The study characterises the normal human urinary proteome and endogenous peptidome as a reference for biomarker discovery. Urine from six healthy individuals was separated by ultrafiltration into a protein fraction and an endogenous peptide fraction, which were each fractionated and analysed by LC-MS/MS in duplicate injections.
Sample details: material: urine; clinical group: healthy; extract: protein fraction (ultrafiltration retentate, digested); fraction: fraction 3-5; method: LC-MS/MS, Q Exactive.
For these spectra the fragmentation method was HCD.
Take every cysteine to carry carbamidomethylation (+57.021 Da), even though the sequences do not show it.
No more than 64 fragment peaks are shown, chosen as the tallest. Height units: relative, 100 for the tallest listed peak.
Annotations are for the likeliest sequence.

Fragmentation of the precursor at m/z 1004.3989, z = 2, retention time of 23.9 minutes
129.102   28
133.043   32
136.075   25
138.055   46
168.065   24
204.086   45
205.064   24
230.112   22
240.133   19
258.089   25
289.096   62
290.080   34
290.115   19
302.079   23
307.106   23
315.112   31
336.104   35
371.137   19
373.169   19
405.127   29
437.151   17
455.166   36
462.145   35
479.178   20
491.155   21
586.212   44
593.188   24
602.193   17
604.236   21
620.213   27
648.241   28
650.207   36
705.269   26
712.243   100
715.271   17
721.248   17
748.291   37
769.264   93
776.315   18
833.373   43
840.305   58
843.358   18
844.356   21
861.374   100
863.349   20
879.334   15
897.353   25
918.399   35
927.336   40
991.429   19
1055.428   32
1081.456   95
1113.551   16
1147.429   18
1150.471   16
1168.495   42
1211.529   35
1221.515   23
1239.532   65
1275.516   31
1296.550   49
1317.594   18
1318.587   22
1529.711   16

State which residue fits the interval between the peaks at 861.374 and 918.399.
Delta = 57.025; match: glycine (G) (residue mass 57.021).

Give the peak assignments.
y4 455.166, y6 712.243, y7 769.264, y8 840.305, y9 927.336, y11 1147.429, b3 373.169, b6 748.291, b7 861.374, b8 918.399, b9 1081.456, b10 1168.495, b11 1239.532, b12 1296.550, y3-H2O 290.115, y4-H2O 437.151, y7-CH4SO 705.269, b2-H2O 240.133, b7-H2O 843.358, b7-NH3 844.356, b10-H2O 1150.471, b11-H2O 1221.515, a11 1211.529, M(ox)G internal 205.064, PC internal 258.089, CQ internal 289.096, GPC internal 315.112, M(ox)GM internal 336.104, PCM(ox) internal 405.127, GPCM(ox) internal 462.145, DSCQ internal 491.155, PCM(ox)GM internal 593.188, immonium C(cam) 133.043, immonium Y 136.075

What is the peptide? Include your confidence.
KEDSCQLGYSAGPCM(ox)GMT
Confidence in the match: 0.90
Not ruled out: KEDSCQLGYSAGPCMGM(ox)T [0.10]
The doubt is over which residue is modified.